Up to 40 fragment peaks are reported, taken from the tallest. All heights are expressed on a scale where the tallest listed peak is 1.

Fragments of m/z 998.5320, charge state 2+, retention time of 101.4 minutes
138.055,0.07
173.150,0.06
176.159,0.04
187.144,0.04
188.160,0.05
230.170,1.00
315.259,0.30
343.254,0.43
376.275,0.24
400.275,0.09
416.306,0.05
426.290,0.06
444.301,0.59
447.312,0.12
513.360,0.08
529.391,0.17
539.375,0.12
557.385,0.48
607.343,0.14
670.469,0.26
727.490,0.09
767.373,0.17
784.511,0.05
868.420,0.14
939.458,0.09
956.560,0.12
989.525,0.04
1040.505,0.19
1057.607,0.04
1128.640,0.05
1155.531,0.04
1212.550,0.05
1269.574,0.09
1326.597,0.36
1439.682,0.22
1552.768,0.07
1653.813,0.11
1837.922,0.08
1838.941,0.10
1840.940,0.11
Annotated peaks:
230.17 → intact tag
315.26 → a1
343.25 → b1
376.28 → y1
416.31 → a2
426.29 → b2-18
444.30 → b2
447.31 → y2
529.39 → a3
539.38 → b3-18
557.39 → b3
607.34 → y3
670.47 → b4
727.49 → b5
767.37 → y4
784.51 → b6
868.42 → y5
939.46 → y6
956.56 → b8
989.53 → parent-18^2
1040.51 → y7
1057.61 → b9
1128.64 → b10
1155.53 → y8
1212.55 → y9
1269.57 → y10
1326.60 → y11
1439.68 → y12
1552.77 → y13
1653.81 → y14
Candidate: [TMT6plex]-ITIIGGGDTATC[Carbamidomethyl]C[Carbamidomethyl]AK[TMT6plex]
Confidence: very strong
PTMs: a TMT 6/10/11-plex tag on the N-terminus, carbamidomethylation on C12, carbamidomethylation on C13 and a TMT 6/10/11-plex tag on K15
Mass error: -2.0 ppm
Backbone bonds with an ion: 14 of 14
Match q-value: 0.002
Observed mass: 1995.049 Da
Cleavage: one end was not made by the enzyme
Residues the ladder does not order: none

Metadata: The biological source of the sample is Mus musculus. Digestion protease: trypsin. Fragmentation by HCD; spectra measured on Q Exactive.